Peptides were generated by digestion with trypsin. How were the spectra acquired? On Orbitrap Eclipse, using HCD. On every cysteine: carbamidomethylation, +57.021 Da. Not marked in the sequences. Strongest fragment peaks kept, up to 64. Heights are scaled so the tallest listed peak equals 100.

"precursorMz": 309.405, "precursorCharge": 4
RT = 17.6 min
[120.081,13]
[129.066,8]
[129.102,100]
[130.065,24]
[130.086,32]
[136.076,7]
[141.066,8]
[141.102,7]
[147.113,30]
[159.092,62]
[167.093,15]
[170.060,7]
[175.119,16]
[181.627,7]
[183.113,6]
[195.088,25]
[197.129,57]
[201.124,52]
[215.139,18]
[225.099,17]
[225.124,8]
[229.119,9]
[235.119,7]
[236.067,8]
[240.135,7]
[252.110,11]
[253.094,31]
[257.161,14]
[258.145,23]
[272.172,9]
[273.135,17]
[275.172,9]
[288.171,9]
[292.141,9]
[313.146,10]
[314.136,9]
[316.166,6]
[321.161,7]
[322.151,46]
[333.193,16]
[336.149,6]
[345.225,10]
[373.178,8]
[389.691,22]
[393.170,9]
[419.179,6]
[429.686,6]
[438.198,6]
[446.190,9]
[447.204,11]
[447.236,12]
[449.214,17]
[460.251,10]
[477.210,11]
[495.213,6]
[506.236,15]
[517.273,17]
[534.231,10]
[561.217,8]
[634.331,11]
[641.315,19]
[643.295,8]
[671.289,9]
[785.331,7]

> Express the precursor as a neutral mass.
1233.591 Da = 4 × (m/z − 1.00728).

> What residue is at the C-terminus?
Lysine, K.

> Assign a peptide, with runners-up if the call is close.
VELDHGHNWK
Reliability: near certain, 99%

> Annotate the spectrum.
129.102,y1-H2O
130.086,y1-NH3
147.113,y1
159.092,Imm-W
201.124,a2
229.119,b2
316.166,y2-NH3
321.161,y5^2+
333.193,y2
389.691,y6^2+
438.198,y7-H2O^2+
446.190,internal-HGHN
447.204,y7^2+
447.236,y3
495.213,internal-GHNW
641.315,y5

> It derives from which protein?
Intercellular adhesion molecule 1 (ICAM1, Q9ERF7), residues 67 to 76.